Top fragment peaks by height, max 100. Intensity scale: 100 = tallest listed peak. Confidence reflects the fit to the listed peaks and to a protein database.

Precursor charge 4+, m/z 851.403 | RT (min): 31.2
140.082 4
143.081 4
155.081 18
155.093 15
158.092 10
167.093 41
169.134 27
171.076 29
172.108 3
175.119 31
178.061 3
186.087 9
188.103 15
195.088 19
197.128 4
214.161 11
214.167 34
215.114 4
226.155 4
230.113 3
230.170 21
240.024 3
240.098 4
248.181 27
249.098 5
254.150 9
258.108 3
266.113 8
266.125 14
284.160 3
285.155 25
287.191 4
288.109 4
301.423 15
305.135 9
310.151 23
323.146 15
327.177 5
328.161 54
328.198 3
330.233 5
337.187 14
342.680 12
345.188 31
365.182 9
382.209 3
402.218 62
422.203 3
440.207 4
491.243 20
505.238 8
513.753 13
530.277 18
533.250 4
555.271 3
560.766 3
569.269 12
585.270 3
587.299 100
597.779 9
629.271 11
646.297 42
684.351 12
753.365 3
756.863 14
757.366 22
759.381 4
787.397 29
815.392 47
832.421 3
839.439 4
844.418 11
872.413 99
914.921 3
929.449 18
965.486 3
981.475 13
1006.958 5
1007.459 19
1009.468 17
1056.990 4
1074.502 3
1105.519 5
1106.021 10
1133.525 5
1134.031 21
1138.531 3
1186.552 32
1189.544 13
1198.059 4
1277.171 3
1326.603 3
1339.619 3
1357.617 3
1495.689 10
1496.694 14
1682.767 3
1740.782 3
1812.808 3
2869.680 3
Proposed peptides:
#1 [TMT6plex]-GDQGPMGHQGPVGQEGEP[Oxidation]GRP[Oxidation]GSP[Oxidation]GLP[Oxidation]GMP[Oxidation]GR (prob. 70%)
Peak assignments: 175.119 y1; 345.188 y3; 533.250 y5; 646.297 y6; 759.381 y7; 929.449 y9; 1186.552 y12; 756.863 y15^2; 1006.958 y20^2; 1133.525 y23^2; 287.191 b1; 402.218 b2; 530.277 b3; 587.299 b4; 684.351 b5; 815.392 b6; 872.413 b7; 1009.468 b8; 505.238 b8^2; 569.269 b9^2; 597.779 b10^2; 158.092 y1-17; 215.114 y2-17; 327.177 y3-18; 328.161 y3-17; 629.271 y6-17; 585.270 y12-17^2; 1495.689 y15-17; 787.397 a6; 844.418 a7; 981.475 a8; 143.081 int P[Oxidation]G-28; 155.081 int GP; 167.093 int GH-28; 169.134 int PV-28; 171.076 int P[Oxidation]G; 186.087 int QG; 195.088 int GH; 197.128 int PV; 230.113 int QE-28; 240.098 int QE-18; 254.150 int GPV; 258.108 int QE; 266.125 int HQ; 284.160 int P[Oxidation]GL; 285.155 int VGQ; 323.146 int GHQ; 382.209 int QGPV; 230.170 intact tag; 757.366 y15^2+i; 1496.694 y15-17+i

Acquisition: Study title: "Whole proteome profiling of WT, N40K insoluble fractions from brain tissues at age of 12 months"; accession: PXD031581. Origin (species): Mus musculus. Sample conditions: run type: fraction series; material: hippocampus; time: 12 months of age; extract: RIPA-insoluble fraction (8 M urea, 2% SDS); tmt mix: wild type and N40K transgenic; fraction: 25. Proteins were subjected to digestion with trypsin. Peptides were fragmented with HCD and the spectra were recorded on Q Exactive HF.